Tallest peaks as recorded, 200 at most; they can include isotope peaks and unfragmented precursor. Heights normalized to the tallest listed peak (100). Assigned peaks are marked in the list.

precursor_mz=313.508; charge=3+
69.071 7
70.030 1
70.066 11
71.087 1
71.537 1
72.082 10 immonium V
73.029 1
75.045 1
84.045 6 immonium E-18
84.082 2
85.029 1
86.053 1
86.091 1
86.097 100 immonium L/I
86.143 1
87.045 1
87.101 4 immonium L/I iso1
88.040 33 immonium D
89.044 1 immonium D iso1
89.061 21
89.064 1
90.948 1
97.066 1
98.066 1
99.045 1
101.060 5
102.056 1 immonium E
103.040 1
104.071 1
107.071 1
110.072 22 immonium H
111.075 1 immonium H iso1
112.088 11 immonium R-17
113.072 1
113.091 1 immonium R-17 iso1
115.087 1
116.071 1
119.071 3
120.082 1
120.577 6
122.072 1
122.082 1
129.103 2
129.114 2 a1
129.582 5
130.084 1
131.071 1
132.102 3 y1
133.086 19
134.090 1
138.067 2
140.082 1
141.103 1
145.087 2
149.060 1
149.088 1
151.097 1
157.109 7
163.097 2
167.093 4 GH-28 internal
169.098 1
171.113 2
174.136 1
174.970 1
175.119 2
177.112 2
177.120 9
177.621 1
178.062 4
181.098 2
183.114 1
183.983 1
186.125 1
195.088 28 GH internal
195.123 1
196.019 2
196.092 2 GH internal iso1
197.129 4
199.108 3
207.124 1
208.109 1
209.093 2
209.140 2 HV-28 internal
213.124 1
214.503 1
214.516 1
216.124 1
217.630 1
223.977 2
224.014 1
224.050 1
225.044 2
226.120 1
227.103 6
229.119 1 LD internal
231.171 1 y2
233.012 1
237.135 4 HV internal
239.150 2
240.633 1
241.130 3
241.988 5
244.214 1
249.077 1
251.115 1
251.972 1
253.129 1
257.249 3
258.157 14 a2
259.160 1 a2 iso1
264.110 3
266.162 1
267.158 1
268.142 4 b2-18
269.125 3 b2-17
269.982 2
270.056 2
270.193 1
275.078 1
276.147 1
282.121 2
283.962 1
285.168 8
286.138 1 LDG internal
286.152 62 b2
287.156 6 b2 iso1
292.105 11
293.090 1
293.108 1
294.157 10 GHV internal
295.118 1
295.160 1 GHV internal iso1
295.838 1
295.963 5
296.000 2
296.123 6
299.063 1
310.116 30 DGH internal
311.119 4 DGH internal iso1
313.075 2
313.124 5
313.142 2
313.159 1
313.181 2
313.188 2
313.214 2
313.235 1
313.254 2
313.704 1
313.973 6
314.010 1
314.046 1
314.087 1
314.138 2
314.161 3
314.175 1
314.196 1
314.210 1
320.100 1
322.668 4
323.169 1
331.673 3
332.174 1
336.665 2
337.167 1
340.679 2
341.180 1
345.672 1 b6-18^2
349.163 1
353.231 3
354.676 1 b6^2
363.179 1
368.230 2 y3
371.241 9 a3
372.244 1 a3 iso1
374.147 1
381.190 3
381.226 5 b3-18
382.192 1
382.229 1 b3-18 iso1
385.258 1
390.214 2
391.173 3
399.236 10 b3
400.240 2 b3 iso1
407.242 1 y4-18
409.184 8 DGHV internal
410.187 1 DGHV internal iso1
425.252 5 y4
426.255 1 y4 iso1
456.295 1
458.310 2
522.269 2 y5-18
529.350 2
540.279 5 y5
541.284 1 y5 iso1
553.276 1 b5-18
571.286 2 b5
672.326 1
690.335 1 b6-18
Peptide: RELDGHVL
Posterior probability: 0.99
Formula: C40H67N13O13
Theoretical neutral mass: 937.4981 Da
Intensity explained: 57%
Cleavages seen: 6 of 7
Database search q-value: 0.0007
Protein match: Pumilio homolog 1 (PUM1, Q14671)
Protein positions: 955-962
Protein's organism: Homo sapiens
Order not shown by the fragments: R1-E2

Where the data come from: This one is from Homo sapiens. Sample conditions: strain: HAP1; material: cultured cells; extract: HLA class I immunopeptides (W6/32 immunoprecipitation). Peptides analyzed as is, no protease digest. Fragment spectra were generated by HCD and measured on Q Exactive HF.